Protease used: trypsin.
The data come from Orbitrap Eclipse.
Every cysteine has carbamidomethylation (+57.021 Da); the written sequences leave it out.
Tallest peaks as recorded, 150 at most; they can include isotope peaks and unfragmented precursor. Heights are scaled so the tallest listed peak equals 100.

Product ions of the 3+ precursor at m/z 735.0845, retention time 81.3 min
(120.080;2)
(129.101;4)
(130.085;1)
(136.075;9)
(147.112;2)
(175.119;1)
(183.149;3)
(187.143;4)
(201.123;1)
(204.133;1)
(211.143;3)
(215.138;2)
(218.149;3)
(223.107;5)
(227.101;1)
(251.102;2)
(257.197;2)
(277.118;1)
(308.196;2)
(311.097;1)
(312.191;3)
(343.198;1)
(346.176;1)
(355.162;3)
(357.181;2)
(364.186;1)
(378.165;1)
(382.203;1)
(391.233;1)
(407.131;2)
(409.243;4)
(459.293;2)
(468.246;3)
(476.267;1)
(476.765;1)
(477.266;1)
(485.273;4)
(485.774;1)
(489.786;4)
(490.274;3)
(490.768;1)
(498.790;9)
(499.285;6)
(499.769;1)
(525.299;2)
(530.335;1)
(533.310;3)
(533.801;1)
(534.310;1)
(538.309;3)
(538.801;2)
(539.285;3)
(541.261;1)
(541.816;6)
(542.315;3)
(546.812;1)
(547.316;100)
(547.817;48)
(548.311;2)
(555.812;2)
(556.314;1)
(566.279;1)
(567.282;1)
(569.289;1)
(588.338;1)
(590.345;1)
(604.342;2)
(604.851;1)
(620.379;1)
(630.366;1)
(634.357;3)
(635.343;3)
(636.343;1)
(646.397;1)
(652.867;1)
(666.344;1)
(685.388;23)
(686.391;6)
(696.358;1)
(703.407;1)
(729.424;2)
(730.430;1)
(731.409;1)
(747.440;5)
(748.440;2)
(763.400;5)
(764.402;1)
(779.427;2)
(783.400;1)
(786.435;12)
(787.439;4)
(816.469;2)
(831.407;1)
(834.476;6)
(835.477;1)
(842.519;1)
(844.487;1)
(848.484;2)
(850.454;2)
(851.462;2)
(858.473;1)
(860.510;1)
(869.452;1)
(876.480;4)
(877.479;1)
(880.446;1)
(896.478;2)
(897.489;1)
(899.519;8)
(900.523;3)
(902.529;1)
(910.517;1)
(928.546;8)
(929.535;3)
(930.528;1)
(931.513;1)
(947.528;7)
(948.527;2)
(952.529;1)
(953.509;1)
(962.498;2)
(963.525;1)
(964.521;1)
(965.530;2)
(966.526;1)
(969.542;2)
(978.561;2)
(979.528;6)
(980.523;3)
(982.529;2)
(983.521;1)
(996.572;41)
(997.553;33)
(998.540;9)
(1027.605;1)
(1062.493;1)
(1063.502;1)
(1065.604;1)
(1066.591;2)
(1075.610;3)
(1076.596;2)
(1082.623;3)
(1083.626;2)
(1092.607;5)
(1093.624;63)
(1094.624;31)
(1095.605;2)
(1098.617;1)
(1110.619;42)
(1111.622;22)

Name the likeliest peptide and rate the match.
KKFETLSYLPPLTPEQLAK (prob. 0.99)

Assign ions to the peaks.
Imm-F 120.08, b2(2+) 129.10, y1-17 130.09, Imm-Y 136.08, y1 147.11, internal-LP-28 183.15, internal-TL-28 187.14, y2-17 201.12, internal-LP 211.14, internal-TL 215.14, y2 218.15, internal-SY-28 223.11, internal-PE 227.10, internal-SY 251.10, b2 257.20, internal-FE 277.12, internal-LPP 308.20, internal-PLT 312.19, y6(2+) 343.20, internal-LSY-18 346.18, internal-PEQ 355.16, internal-LSY 364.19, internal-FET 378.17, internal-PPLT 409.24, y4 459.29, internal-PEQL 468.25, y9-18(2+) 489.79, y9(2+) 498.79, b4 533.31, b4 isotope 534.31, y10-18(2+) 538.31, y10-17(2+) 538.80, internal-PEQLA 539.29, b9-18(2+) 546.81, y10(2+) 547.32, y10(2+) isotope 547.82, b9(2+) 555.81, b9(2+) isotope 556.31, y5 588.34, b10(2+) 604.34, b5 634.36, internal-PPLTPE 635.34, internal-PPLTPE isotope 636.34, b11(2+) 652.87, internal-PLTPEQ 666.34, y6 685.39, y6 isotope 686.39, b6-18 729.42, b6-18 isotope 730.43, b6 747.44, b6 isotope 748.44, y7 786.44, y7 isotope 787.44, b7-18 816.47, b7 834.48, b7 isotope 835.48, y8 899.52, y8 isotope 900.52, y9-18 978.56, b8-18 979.53, b8-18 isotope 980.52, y9 996.57, y10-18 1075.61, y10-17 1076.60, a9 1082.62, a9 isotope 1083.63, b9-18 1092.61, y10 1093.62, y10 isotope 1094.62, b9 1110.62, b9 isotope 1111.62

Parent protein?
Ribulose bisphosphate carboxylase small subunit, chloroplastic (RBCS, A0A9D5BGR9, Pisum sativum), residues 67 to 85.